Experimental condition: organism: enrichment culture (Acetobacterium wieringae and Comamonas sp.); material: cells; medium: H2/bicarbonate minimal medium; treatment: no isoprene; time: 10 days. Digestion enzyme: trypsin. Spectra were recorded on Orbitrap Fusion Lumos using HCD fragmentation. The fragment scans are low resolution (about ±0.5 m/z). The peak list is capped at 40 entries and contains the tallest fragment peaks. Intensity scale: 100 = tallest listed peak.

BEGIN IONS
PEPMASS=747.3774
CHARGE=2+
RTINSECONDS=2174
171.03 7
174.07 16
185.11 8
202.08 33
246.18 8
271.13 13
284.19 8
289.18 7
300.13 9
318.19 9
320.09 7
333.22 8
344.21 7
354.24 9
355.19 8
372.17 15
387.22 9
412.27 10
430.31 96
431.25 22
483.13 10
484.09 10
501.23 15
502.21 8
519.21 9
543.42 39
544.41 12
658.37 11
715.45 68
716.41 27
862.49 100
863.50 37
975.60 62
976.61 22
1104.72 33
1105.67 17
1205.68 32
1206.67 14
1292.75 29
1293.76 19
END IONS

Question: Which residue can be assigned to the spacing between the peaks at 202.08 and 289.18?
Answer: The step is 87.10; serine (S) has residue mass 87.03 and matches it.

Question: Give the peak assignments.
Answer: {"174.07": "a2", "185.11": "b2-17", "202.08": "b2", "246.18": "y2", "271.13": "b3-18", "289.18": "b3", "333.22": "y3", "372.17": "b4-18", "412.27": "y4-18", "430.31": "y4", "431.25": "y4 isotope", "501.23": "b5-18", "519.21": "b5", "543.42": "y5", "544.41": "y5 isotope", "658.37": "y6", "715.45": "y7", "716.41": "y7 isotope", "862.49": "y8", "863.50": "y8 isotope", "975.60": "y9", "976.61": "y9 isotope", "1104.72": "y10", "1105.67": "y10 isotope", "1205.68": "y11", "1206.67": "y11 isotope", "1292.75": "y12", "1293.76": "y12 isotope"}

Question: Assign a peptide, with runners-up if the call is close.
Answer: NSSTELFGDLPSVK - confident, 99%

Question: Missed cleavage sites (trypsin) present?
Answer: No missed cleavages.